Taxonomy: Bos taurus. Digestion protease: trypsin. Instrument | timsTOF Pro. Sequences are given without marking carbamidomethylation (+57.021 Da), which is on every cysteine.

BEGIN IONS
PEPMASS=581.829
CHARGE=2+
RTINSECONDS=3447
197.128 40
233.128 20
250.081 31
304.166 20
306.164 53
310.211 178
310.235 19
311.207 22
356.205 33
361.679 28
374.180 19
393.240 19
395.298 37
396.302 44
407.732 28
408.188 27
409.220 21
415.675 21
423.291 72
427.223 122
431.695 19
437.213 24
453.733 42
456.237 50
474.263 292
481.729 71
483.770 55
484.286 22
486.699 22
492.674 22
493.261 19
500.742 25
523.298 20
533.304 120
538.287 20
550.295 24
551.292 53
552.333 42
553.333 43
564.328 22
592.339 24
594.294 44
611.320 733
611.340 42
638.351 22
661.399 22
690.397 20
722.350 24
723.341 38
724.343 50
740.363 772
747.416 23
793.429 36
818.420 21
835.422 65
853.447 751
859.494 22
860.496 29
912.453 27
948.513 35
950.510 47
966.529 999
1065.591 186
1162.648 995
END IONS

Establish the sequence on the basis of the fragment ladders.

Neutral precursor mass: 1161.643 Da, from m/z 581.829 at charge 2+.

y series (read from the C-terminus; start 19.018, water plus a proton):
y2 304.166: +285.148 = a gap that could be E + R, or V + W
y4 474.263: +170.097 = a gap that could be A + V, or G + L/I
y5 611.320: +137.057 = H
y6 740.363: +129.043 = E
y7 853.447: +113.084 = L/I
y8 966.529: +113.082 = L/I
y9 1065.591: +99.062 = V
Delta (MH+ - last y): 97.06 = P

b series, N-terminal end first, starting from the mass of a proton (1.007):
b2 197.128: +196.121 = a gap that could be P + V
b3 310.211: +113.083 = L/I
b4 423.291: +113.080 = L/I
b5 552.333: +129.042 = E
b? 859.494: +307.161 = a gap, left open
From: last b ion; to: whole peptide (MH+ - H2O); difference: 285.15 = a gap that could be E + R, or V + W

Sequence with mass gaps: PVLLEH<170.097><285.148>. L is written for L/I.

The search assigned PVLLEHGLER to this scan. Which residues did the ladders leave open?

170.097 = GL (calculated 170.106)
285.148 = ER (calculated 285.144)
The peptide's calculated mass is 1161.651 Da.

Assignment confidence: confident, 99%
Annotation: 966.529 is y8; 1162.648 is precursor; 740.363 is y6; 853.447 is y7; 611.320 is y5; 474.263 is y4; 1065.591 is y9; 310.211 is b3; 427.223 is y7^2+; 533.304 is y9^2+; 423.291 is b4; 835.422 is y7-18; 483.770 is y8^2+; 306.164 is y5^2+; 594.294 is y5-17; 552.333 is b5; 197.128 is b2; 723.341 is y6-17; 395.298 is a4; 948.513 is y8-18; 361.679 is y6-18^2+; 437.213 is internal LEHG; 722.350 is y6-18; 859.494 is b8; 304.166 is y2